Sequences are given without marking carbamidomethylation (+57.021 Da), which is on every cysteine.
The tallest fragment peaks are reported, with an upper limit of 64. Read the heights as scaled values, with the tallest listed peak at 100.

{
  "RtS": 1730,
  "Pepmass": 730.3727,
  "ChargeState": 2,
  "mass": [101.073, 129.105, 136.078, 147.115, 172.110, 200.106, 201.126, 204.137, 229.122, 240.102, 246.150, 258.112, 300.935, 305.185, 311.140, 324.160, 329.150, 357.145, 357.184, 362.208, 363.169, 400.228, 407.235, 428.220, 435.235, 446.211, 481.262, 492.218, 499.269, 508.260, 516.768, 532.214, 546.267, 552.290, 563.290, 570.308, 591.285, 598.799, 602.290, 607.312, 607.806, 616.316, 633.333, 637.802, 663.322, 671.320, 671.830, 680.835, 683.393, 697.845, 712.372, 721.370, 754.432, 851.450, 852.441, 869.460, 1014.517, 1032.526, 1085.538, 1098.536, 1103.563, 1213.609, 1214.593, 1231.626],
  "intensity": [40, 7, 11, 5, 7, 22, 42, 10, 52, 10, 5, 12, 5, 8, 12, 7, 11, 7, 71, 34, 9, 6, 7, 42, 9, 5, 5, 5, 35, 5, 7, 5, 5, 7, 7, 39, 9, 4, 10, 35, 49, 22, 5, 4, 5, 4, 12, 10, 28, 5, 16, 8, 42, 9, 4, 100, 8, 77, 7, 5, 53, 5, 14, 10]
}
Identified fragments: immonium Q at 101.073, y1-H2O at 129.105, immonium Y at 136.078, y1 at 147.115, internal QA-CO at 172.110, internal QA at 200.106, a2 at 201.126, y2 at 204.137, b2 at 229.122, internal EQ-H2O at 240.102, internal EQ at 258.112, y3 at 305.185, internal EQA-H2O at 311.140, internal EQA at 329.150, b3 at 357.184, y4 at 362.208, internal QAY at 363.169, a4 at 400.228, b4 at 428.220, y9^2 at 435.235, y5-H2O at 481.262, internal EQAY at 492.218, y5 at 499.269, y10^2 at 516.768, y11^2 at 552.290, a5 at 563.290, y6 at 570.308, b5 at 591.285, y12-H2O^2 at 607.312, y12-NH3^2 at 607.806, y12^2 at 616.316, y13-H2O^2 at 671.830, y13^2 at 680.835, y7 at 683.393, precursor-H2O^2 at 721.370, y8 at 754.432, y9-H2O at 851.450, y9-NH3 at 852.441, y9 at 869.460, y10-H2O at 1014.517, y10 at 1032.526, b10 at 1098.536, y11 at 1103.563, y12-H2O at 1213.609, y12-NH3 at 1214.593, y12 at 1231.626
What it could be: {"VEQAYN(deam)AIAHGTGK": "99%"}
Theoretical neutral mass: 1458.7103 Da | Error: +14.1 ppm | Backbone bonds with an ion: 13 of 13 | Source protein: 2,3-bisphosphoglycerate-independent phosphoglycerate mutase (gpmI, A0A2R7ZYQ7) | Residues: 198-211 | Taxon: Carnobacterium divergens | Observed mass: 1458.731 Da | Residues whose order the peaks leave open: none

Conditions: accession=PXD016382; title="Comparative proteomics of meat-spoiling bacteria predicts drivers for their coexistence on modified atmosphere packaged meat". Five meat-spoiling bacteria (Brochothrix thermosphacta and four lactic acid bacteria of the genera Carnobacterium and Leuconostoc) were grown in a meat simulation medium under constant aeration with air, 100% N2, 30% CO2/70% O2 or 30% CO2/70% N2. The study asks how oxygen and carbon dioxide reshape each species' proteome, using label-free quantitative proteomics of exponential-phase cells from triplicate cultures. The sample: material: bacterial cells; medium: meat simulation medium; time: exponential growth phase. Peptides were generated by digestion with trypsin. Instrument used: Q Exactive HF-X. Fragmentation used: HCD.